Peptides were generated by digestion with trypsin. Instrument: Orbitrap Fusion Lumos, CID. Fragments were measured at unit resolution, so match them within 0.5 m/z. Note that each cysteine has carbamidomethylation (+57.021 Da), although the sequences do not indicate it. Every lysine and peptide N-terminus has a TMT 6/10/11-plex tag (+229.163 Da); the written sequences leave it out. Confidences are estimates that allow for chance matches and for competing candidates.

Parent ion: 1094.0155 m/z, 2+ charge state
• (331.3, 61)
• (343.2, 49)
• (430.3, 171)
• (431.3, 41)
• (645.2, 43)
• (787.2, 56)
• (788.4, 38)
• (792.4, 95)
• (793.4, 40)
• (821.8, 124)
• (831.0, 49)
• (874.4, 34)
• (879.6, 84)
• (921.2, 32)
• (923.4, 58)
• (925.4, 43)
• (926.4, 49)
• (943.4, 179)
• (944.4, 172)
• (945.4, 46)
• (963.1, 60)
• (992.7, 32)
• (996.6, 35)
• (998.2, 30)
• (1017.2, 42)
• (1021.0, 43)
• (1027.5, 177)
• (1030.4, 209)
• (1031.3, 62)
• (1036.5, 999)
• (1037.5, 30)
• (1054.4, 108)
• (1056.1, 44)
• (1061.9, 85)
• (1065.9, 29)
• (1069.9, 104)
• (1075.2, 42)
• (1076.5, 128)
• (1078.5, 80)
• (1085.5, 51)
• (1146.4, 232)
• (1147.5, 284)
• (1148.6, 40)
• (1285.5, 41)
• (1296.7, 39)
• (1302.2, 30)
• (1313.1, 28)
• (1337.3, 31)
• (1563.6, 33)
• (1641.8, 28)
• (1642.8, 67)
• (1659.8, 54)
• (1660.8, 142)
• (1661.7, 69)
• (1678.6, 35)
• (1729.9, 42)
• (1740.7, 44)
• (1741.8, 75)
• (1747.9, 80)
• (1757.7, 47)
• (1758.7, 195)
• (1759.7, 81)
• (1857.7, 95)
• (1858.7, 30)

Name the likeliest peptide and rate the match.
* LSPPYSS(+79.97)PQEFAQDVGR, probability 98%

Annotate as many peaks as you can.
{"y10": 1146.4, "b14-H3PO4": 1758.7, "b7-H3PO4": 943.4, "b2": 430.3, "y14": 1660.8, "y7": 792.4, "y15²⁺": 879.6, "b14-H3PO4 isotope": 1759.7, "b13": 1741.8, "y14 isotope": 1661.7, "y14-H2O": 1642.8, "y3": 331.3, "y15-H3PO4": 1659.8, "b1": 343.2, "y15": 1757.7, "y15-NH3": 1740.7, "b2 isotope": 431.3, "y7 isotope": 793.4, "y11-NH3": 1296.7, "y13": 1563.6}

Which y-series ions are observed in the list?
y3, y7, y10, y13, y14 and y15.

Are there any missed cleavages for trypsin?
None were missed.

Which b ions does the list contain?
b1, b2 and b13.

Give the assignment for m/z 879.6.
The identity of the m/z 879.6 peak is y15²⁺: the last 15 residues (PPYSSPQEFAQDVGR), charge 2+.